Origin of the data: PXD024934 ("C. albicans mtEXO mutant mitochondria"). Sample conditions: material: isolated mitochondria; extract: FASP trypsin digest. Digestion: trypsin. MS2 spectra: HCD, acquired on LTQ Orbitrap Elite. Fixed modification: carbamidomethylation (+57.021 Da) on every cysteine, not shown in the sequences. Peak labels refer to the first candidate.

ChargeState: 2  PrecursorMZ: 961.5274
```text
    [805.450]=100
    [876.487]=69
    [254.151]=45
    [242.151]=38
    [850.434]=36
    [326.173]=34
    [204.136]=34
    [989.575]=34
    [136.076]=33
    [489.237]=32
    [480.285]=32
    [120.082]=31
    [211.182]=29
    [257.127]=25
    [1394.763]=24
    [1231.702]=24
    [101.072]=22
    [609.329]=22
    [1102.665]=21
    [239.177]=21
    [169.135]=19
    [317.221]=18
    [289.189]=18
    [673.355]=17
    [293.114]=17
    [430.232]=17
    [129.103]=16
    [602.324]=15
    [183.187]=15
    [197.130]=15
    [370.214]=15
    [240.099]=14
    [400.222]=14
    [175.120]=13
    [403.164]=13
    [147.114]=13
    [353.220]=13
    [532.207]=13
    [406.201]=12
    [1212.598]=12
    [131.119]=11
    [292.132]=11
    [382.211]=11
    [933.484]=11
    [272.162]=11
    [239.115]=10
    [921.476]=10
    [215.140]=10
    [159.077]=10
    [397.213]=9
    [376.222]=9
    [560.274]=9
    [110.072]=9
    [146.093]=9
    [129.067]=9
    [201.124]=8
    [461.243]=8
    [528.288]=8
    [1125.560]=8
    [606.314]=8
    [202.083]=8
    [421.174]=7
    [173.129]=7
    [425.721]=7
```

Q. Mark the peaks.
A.
| m/z | ion |
|---|---|
| 147.114 | y1 |
| 204.136 | y2 |
| 317.221 | y3 |
| 480.285 | y4 |
| 609.329 | y5 |
| 805.450 | y7 |
| 876.487 | y8 |
| 989.575 | y9 |
| 1102.665 | y10 |
| 1231.702 | y11 |
| 1394.763 | y12 |
| 159.077 | b2 |
| 272.162 | b3 |
| 400.222 | b4 |
| 129.103 | y1-H2O |
| 430.232 | y8-NH3(2+) |
| 254.151 | b3-H2O |
| 382.211 | b4-H2O |
| 169.135 | internal-PV-CO |
| 197.130 | internal-PV |
| 215.140 | internal-TL |
| 242.151 | internal-LQ |
| 257.127 | internal-QQ |
| 292.132 | internal-QY |
| 293.114 | internal-YE |
| 326.173 | internal-PVE |
| 370.214 | internal-LQQ |
| 397.213 | internal-APVE |
| 403.164 | internal-QYE-H2O |
| 406.201 | internal-YEL |
| 421.174 | internal-QYE |
| 489.237 | internal-PVEY |
| 602.324 | internal-PVEYL |
| 101.072 | imm Q |
| 136.076 | imm Y |

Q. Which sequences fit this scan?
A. GTLQQYELLAPVEYLGK, probability 90%

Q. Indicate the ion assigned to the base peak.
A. For m/z 805.450, the assignment is y7: the last 7 residues (PVEYLGK), charge 1+.

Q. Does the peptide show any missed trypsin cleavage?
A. Missed sites: 0.

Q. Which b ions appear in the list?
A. b2, b3 and b4.

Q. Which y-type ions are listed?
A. y1, y2, y3, y4, y5, y7, y8, y9, y10, y11 and y12.